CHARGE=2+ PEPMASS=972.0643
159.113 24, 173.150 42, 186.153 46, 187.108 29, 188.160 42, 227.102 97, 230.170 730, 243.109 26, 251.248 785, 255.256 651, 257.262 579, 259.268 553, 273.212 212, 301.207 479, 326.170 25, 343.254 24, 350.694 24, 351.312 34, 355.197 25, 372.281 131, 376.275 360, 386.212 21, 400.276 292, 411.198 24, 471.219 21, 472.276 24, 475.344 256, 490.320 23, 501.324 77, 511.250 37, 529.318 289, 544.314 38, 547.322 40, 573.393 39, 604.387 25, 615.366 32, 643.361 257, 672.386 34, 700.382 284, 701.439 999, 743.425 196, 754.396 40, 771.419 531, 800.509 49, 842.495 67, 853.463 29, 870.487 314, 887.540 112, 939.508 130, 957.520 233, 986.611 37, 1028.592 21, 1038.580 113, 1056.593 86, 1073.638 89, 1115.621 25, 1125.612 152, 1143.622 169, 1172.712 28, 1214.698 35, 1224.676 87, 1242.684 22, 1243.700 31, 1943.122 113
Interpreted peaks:
- 376.28: y(1)+ +K[TMT6plex]
- 475.34: y(2)+ +V
- 604.39: y(3)+ +E
- 701.44: y(4)+ +P
- 800.51: y(5)+ +V
- 887.54: y(6)+ +S
- 986.61: y(7)+ +V
- 1073.64: y(8)+ +S
- 1172.71: y(9)+ +V
- 301.21: b(1)+ +[TMT6plex]-A
- 400.28: b(2)+ +V
- 529.32: b(3)+ +E
- 643.36: b(4)+ +N
- 700.38: b(5)+ +G
- 771.42: b(6)+ +A
- 870.49: b(7)+ +V
- 957.52: b(8)+ +S
- 1056.59: b(9)+ +V
- 1143.62: b(10)+ +S
- 1242.68: b(11)+ +V
- 754.40: b(6)-NH3+
- 853.46: b(7)-NH3+
- 939.51: b(8)-H2O+
- 1038.58: b(9)-H2O+
- 1125.61: b(10)-H2O+
- 1224.68: b(11)-H2O+
- 273.21: a(1)+
- 372.28: a(2)+
- 501.32: a(3)+
- 615.37: a(4)+
- 672.39: a(5)+
- 743.43: a(6)+
- 842.50: a(7)+
- 1028.59: a(9)+
- 1115.62: a(10)+
- 1214.70: a(11)+
- 1943.12: p+
- 159.11: internal-VS-CO
- 187.11: internal-VS
- 227.10: internal-PE
- 243.11: internal-NGA
- 326.17: internal-VPE
- 230.17: cleaved tag
Proposed sequence: [TMT6plex]-AVENGAVSVSVPEVK[TMT6plex] (very high, 99%)
Mods: a TMT 6/10/11-plex tag on the N-terminus and a TMT 6/10/11-plex tag on K15
Elemental formula: C80[13C]8H149N19[15N]2O27
Monoisotopic mass: 1942.1141 Da
Mass error: -0.0 ppm
Bonds covered: 14 of 14
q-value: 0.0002
Protein's organism: Pisum sativum
Observed mass: 1942.114 Da
Residues whose order the peaks leave open: none

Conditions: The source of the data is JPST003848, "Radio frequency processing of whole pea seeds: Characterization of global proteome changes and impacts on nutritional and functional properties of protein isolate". Origin (species): Lathyrus oleraceus subsp. oleraceus. Peptides were generated by digestion with trypsin. Instrument = Q Exactive.